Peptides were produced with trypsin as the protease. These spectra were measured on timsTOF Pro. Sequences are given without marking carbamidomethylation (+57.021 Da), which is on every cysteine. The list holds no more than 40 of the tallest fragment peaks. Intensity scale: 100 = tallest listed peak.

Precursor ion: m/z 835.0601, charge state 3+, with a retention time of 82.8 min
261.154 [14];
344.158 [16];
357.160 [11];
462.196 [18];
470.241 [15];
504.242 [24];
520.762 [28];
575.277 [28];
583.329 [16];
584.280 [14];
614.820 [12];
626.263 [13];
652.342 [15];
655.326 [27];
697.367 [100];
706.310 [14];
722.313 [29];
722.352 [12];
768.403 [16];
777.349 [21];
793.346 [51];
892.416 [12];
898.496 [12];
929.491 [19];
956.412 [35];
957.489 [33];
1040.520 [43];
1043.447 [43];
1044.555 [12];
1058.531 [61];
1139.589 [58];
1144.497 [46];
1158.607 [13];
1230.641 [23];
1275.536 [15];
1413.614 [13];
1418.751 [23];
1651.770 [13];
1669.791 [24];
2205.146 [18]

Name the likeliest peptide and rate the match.
LPQMINPYTVAMTSYAM(+15.99)ANENK, very high

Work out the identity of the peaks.
261.154 y2; 357.160 internal-PQM; 470.241 b4; 504.242 y4; 575.277 y5; 583.329 b5; 697.367 b6; 722.313 y6; 793.346 y7; 892.416 y8-64; 929.491 a8; 956.412 y8; 957.489 b8; 1040.520 b9-18; 1043.447 y9; 1058.531 b9; 1139.589 b10-18; 1144.497 y10; 1275.536 y11

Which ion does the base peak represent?
Assignment for m/z 697.367: b6, i.e. the first 6 residues (LPQMIN), charge 1+.